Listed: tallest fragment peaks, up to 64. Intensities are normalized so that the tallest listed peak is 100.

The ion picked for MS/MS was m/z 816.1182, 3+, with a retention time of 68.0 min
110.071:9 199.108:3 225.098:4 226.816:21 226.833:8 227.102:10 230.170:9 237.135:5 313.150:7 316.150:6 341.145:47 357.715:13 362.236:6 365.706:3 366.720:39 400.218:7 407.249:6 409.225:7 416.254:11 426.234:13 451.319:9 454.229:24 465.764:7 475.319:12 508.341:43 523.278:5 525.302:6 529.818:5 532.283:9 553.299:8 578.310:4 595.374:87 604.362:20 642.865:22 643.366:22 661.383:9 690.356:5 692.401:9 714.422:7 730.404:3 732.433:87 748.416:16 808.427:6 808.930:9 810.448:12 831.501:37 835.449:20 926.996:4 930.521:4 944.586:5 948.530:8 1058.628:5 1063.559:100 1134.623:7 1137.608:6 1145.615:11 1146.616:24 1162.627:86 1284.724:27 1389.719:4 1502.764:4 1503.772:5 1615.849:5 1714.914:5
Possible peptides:
1. [TMTpro]-GIEGSSLDVPENIVHSGK[TMTpro] - 99%
PTMs: a TMTpro tag on the N-terminus and a TMTpro tag on K18
Theoretical neutral mass: 2445.3360 Da
Precursor mass error: -1.3 ppm
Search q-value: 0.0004
Labelled peaks: y1+ = 451.319; y2+ = 508.341; y3+ = 595.374; y4+ = 732.433; y4++ = 366.720; y5+ = 831.501; y5++ = 416.254; y6+ = 944.586; y7+ = 1058.628; y7++ = 529.818; y9+ = 1284.724; y9++ = 642.865; y10++ = 692.401; b1+ = 362.236; b2+ = 475.319; b3+ = 604.362; b4+ = 661.383; b5+ = 748.416; b6+ = 835.449; b7+ = 948.530; b8+ = 1063.559; b9+ = 1162.627; b12+ = 1502.764; b13+ = 1615.849; b14+ = 1714.914; y4-H2O+ = 714.422; y4-H2O++ = 357.715; y5-H2O++ = 407.249; b5-H2O+ = 730.404; b7-H2O+ = 930.521; precursor-NH3+++ = 810.448; internal-PE-CO = 199.108; internal-HS = 225.098; internal-PE = 227.102; internal-VH = 237.135; internal-SLD = 316.150; internal-PEN = 341.145; internal-PENI = 454.229; internal-PENIV = 553.299; internal-PENIVH = 690.356; immonium H = 110.071; y9++ isotope = 643.366; b12+ isotope = 1503.772

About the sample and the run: Protease: trypsin. Measurements were performed with Orbitrap Fusion Lumos as the instrument.